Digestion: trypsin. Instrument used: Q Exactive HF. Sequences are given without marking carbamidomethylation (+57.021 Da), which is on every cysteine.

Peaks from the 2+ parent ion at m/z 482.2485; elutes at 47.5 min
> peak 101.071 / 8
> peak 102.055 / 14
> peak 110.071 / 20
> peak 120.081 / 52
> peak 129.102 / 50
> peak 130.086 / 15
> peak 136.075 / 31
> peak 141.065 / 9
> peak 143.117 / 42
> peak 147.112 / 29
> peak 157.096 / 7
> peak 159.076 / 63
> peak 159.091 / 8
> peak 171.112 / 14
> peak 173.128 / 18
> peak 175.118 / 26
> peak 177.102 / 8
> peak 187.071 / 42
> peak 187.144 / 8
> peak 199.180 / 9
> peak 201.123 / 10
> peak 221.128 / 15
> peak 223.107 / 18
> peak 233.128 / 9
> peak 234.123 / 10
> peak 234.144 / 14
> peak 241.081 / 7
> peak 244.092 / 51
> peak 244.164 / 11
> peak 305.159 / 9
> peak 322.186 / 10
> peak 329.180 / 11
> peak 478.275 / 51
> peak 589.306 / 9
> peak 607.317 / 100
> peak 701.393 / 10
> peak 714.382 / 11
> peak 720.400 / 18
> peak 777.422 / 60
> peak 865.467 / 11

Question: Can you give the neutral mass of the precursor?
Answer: That works out to 962.482 Da: (m/z − 1.00728) × 2.

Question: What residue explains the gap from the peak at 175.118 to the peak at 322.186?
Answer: The difference is 147.068, which corresponds to phenylalanine (F), residue mass 147.068.

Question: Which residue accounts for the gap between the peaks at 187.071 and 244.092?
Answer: Gap 57.021: glycine (G), residue mass 57.021.

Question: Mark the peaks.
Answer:
175.118 y1
322.186 y2
478.275 y4
607.317 y5
720.400 y6
777.422 y7
187.071 b2
244.092 b3
305.159 y2-NH3
589.306 y5-H2O
159.076 a2
129.102 int(GV-CO)
143.117 int(GI-CO)
157.096 int(GV)
171.112 int(GI)
102.055 imm E
120.081 imm F

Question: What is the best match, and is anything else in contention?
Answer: DAGIEGVFR
Confidence: 99%

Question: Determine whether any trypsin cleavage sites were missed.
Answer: There are none.